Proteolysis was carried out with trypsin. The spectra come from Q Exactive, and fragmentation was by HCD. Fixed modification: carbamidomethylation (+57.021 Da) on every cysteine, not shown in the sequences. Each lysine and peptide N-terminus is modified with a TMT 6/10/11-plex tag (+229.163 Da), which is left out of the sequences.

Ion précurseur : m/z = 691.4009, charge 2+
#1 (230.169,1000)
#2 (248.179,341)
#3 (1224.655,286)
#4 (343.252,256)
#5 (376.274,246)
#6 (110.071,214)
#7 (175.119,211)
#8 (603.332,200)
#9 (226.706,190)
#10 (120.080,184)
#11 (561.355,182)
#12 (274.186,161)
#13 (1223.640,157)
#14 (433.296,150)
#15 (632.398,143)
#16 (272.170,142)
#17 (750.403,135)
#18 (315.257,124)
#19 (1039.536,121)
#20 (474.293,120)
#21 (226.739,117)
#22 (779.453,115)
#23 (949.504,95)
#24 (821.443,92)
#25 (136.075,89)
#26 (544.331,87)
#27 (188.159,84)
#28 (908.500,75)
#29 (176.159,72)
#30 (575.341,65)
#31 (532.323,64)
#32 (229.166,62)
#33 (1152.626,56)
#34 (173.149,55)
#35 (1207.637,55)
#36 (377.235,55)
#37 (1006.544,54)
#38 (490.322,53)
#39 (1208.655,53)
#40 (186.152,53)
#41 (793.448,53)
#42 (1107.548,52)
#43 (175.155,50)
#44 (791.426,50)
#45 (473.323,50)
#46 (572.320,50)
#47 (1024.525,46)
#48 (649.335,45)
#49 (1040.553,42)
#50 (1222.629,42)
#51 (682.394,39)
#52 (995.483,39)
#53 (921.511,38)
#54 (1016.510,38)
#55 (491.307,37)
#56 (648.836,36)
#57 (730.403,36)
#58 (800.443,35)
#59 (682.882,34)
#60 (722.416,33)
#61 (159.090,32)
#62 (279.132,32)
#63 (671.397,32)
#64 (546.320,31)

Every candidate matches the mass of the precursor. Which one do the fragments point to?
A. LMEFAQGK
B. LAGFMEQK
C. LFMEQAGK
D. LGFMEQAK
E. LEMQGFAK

Selected: A, LMEFAQGK.

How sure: high, 90%
What each peak is: 120.080 [Imm-F], 230.169 [whole tag], 315.257 [a1+], 343.252 [b1+], 376.274 [y1+], 433.296 [y2+], 474.293 [b2+], 544.331 [y3-NH3+], 561.355 [y3+], 575.341 [a3+], 603.332 [b3+], 632.398 [y4+], 682.394 [parent-H2O++], 682.882 [parent-NH3++], 722.416 [a4+], 750.403 [b4+], 779.453 [y5+], 793.448 [a5+], 821.443 [b5+], 908.500 [y6+], 921.511 [a6+], 949.504 [b6+], 1039.536 [y7+], 1040.553 [y7+ 13C]